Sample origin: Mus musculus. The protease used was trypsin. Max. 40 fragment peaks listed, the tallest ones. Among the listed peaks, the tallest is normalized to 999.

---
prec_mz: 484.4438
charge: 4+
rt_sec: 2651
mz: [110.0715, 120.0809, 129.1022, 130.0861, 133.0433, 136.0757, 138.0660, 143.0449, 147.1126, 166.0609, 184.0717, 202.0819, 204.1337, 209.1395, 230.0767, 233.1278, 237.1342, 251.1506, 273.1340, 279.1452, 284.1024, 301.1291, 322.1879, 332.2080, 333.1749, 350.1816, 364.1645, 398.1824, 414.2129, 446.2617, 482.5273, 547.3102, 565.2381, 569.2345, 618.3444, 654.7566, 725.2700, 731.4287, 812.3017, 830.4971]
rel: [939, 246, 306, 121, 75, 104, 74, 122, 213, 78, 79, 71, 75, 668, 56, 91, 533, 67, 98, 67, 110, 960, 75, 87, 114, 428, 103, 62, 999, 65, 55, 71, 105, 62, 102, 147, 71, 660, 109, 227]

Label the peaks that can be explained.
- imm(H), 110.07
- imm(F), 120.08
- y1-H2O, 129.10
- y1-NH3, 130.09
- imm(C(cam)), 133.04
- imm(Y), 136.08
- y1, 147.11
- a2, 202.08
- y2, 204.13
- b2, 230.08
- y3, 364.16
- int PYH, 398.18
- y12+++, 482.53
- y5, 565.24
- y14+++, 569.23
- y11++, 654.76
- y6, 725.27
- y7, 812.30

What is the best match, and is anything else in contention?
1) NDPYHPDHFSC[Carbamidomethyl]SNC[Carbamidomethyl]GK, secure
Likely interfering peptide: HVLATLGEK/2 at m/z 484.28, with b2 237.13, y3 333.17, y4 446.26, y5 547.31, y6 618.34, y7 731.43, y8 830.50